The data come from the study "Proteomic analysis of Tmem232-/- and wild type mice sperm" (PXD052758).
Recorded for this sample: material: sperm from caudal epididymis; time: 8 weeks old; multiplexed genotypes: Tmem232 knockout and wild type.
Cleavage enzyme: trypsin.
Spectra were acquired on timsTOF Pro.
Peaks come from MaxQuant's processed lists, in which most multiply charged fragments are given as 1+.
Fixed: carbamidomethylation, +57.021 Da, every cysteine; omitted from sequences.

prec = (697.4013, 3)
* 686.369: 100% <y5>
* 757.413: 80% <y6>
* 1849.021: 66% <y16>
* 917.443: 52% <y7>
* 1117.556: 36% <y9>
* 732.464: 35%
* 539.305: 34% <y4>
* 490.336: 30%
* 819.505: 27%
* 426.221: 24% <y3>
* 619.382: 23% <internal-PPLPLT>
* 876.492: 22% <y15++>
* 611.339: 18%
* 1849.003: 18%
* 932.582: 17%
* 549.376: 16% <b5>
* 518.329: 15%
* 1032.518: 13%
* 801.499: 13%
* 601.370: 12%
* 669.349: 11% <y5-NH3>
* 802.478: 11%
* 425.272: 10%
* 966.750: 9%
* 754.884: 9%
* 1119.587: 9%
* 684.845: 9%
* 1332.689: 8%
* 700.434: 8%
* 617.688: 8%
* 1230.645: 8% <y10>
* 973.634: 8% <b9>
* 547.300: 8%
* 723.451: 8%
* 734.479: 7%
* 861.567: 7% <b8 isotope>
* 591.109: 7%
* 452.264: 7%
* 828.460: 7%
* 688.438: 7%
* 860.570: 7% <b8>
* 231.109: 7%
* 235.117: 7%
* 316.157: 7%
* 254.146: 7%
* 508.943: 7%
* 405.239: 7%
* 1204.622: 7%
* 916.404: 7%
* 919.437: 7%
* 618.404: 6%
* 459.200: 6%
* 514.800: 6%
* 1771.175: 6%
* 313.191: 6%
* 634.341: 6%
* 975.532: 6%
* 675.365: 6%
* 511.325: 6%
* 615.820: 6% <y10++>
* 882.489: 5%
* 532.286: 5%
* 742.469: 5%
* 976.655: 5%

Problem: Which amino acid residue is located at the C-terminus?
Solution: Arginine (R)

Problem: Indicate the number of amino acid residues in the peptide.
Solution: Its length is 18 residues.

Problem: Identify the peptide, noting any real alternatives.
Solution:
1. KLPPLPLTLSLCAFLNHR [0.99]

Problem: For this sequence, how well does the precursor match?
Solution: Calculated m/z 697.4030 implies an error of -2.4 ppm.